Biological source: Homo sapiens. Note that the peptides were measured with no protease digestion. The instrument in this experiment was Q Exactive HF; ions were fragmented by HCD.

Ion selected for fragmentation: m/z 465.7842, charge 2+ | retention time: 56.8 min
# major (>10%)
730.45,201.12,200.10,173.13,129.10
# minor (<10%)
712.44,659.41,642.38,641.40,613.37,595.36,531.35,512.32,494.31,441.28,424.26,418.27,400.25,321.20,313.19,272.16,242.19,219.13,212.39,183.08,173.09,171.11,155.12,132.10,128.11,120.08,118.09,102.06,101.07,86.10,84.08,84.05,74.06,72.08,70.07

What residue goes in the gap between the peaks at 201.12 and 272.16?
A residue mass of 71.04, that of alanine (A), matches the observed gap of 71.04.

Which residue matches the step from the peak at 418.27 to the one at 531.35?
gap=113.08; residue=leucine or isoleucine (L/I); residue mass=113.08

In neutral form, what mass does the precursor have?
929.554 Da, found by subtracting 1.00728 from the m/z and multiplying the difference by 2.

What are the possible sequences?
TVAQIKATV (very strong)

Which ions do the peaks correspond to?
72.08 Imm-V | 74.06 a1 | 84.05 Imm-Q-NH3 | 84.08 Imm-K-NH3 | 86.10 Imm-L/I | 101.07 Imm-Q | 118.09 y1 | 171.11 int. VA | 173.09 int. AT | 173.13 a2 | 200.10 int. AQ | 201.12 b2 | 219.13 y2 | 242.19 int. IK | 272.16 b3 | 313.19 int. AQI | 321.20 b6++ | 400.25 y4-H2O | 418.27 y4 | 441.28 int. AQIK | 531.35 y5 | 641.40 b6 | 642.38 y6-NH3 | 659.41 y6 | 712.44 b7 | 730.45 y7

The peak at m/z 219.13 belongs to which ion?
The m/z 219.13 peak is y2, meaning the last 2 residues (TV), charge 1+.

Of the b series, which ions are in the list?
b2, b3, b6 and b7.

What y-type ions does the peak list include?
y1, y2, y4, y5, y6 and y7.